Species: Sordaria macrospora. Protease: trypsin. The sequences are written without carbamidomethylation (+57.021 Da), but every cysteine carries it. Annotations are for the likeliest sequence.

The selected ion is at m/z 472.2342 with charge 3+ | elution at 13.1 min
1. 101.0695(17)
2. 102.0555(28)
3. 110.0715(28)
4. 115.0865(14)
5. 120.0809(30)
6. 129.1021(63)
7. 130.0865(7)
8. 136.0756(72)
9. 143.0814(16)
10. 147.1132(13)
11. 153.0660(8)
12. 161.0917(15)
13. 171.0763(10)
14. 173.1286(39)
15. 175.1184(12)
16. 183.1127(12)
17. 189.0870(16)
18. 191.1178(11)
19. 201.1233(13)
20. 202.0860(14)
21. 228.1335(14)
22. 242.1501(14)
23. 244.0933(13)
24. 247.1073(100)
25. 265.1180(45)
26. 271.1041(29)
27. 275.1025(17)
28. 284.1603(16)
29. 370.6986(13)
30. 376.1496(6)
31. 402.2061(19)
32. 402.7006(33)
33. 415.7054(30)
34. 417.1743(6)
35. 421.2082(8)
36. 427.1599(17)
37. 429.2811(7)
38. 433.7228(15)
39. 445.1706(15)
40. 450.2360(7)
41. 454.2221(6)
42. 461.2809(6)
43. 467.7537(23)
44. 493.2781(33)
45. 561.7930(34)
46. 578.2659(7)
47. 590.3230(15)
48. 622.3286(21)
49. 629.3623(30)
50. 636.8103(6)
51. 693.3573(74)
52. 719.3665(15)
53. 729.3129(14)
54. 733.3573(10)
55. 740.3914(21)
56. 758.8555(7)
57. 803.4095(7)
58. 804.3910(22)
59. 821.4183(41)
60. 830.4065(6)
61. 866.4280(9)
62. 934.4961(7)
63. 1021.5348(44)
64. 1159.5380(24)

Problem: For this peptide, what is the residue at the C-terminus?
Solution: It is lysine (K).

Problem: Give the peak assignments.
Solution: 147.1132 (y1), 493.2781 (y4), 622.3286 (y5), 693.3573 (y6), 821.4183 (y7), 934.4961 (y8), 467.7537 (y8(2+)), 1021.5348 (y9), 561.7930 (y10(2+)), 129.1021 (y1-H2O), 130.0865 (y1-NH3), 429.2811 (y4-CH4SO), 629.3623 (y6-CH4SO), 803.4095 (y7-H2O), 804.3910 (y7-NH3), 402.2061 (y7-H2O(2+)), 402.7006 (y7-NH3(2+)), 275.1025 (b2-H2O), 376.1496 (b3-H2O), 102.0555 (a1), 265.1180 (a2), 161.0917 (TS-CO internal), 171.0763 (TS-H2O internal), 173.1286 (SL-CO internal), 183.1127 (SL-H2O internal), 189.0870 (TS internal), 201.1233 (SL internal), 242.1501 (LQ internal), 101.0695 (imm Q), 136.0756 (imm Y)

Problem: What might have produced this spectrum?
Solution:
1. EYTSLQAEAM[+15.9949]KK (confidence 0.99)

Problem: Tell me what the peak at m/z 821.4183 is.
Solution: The ion at m/z 821.4183 is y7, corresponding to the last 7 residues (QAEAMKK), charge 1+.